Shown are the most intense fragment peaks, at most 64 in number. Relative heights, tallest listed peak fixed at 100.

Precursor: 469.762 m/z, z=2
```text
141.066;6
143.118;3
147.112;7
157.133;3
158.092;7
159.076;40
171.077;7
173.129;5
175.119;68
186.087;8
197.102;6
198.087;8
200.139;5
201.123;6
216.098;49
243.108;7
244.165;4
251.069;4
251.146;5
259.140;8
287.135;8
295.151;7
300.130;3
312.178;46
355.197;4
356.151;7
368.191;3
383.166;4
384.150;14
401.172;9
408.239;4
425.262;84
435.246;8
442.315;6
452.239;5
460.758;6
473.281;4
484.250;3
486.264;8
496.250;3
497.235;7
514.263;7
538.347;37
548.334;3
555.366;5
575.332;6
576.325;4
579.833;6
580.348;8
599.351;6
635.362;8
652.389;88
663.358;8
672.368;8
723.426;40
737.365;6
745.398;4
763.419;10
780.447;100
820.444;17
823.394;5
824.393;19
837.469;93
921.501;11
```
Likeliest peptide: REVEIHR
Conf.: weak, 60%
Competing matches: none close
Neutral mass: 937.509 Da
Matched peaks:
y1+: 175.119
y2+: 312.178
y3+: 425.262
b4+: 514.263
y1-NH3+: 158.092
y2-NH3+: 295.151
y3-NH3+: 408.239
y5-H2O+: 635.362
b3-NH3+: 368.191
b4-H2O+: 496.250
b4-NH3+: 497.235
a4+: 486.264
parent-H2O++: 460.758

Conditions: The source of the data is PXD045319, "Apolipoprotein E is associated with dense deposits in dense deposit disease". Derived from Homo sapiens. The sample: material: laser-microdissected glomeruli (FFPE kidney biopsy); clinical group: C3 glomerulonephritis. The digest was prepared with trypsin.